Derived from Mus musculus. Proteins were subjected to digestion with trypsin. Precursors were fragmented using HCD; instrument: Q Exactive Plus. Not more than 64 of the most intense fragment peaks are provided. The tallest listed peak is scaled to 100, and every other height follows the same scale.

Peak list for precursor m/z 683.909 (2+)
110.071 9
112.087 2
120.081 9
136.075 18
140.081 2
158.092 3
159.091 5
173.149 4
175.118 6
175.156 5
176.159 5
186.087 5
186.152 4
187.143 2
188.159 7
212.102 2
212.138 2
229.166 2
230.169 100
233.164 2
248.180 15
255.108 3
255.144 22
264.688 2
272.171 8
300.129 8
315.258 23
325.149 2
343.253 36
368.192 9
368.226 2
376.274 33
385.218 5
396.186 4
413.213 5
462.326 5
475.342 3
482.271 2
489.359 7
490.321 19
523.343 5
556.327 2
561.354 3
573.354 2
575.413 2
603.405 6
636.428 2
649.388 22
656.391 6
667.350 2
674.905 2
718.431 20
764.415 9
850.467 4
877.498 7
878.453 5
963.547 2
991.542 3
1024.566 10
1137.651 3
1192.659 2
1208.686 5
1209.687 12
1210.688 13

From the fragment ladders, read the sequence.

In neutral form, the 2+ precursor at m/z 683.909 has a mass of 1365.803 Da.

y-ion series, C-terminus onward, starting at 19.018 (water plus a proton):
y1 376.274: +357.256 = K(+229.16)
y2 489.359: +113.085 = L/I
y3 649.388: +160.029 = C(+57.02)
y4 764.415: +115.027 = D
y5 877.498: +113.083 = L/I
y6 1024.566: +147.068 = F
MH+ - last y ion: 342.24 = L/I with the terminal +229.16

b series, N-terminal residue first, counted from a proton (1.007):
b1 343.253: +342.246 = L/I with the terminal +229.16
b2 490.321: +147.068 = F
b3 603.405: +113.084 = L/I
b4 718.431: +115.026 = D
b5 878.453: +160.022 = C(+57.02)
b6 991.542: +113.089 = L/I
End of the b ladder to MH+ - H2O: 357.26 = K(+229.16)

Record: peptide (+229.16)-LFLDC(+57.02)LK(+229.16), matched; mass 1365.810 Da, calculated. These steps cannot tell L from I.

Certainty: secure
Labelled peaks:
imm(F)	120.081
cleaved tag	230.169
a1	315.258
b1	343.253
y1	376.274
a2	462.326
y2	489.359
b2	490.321
a3	575.413
b3	603.405
y3	649.388
p-H2O++	674.905
b4	718.431
y4	764.415
a5	850.467
y5	877.498
b5	878.453
a6	963.547
b6	991.542
y6	1024.566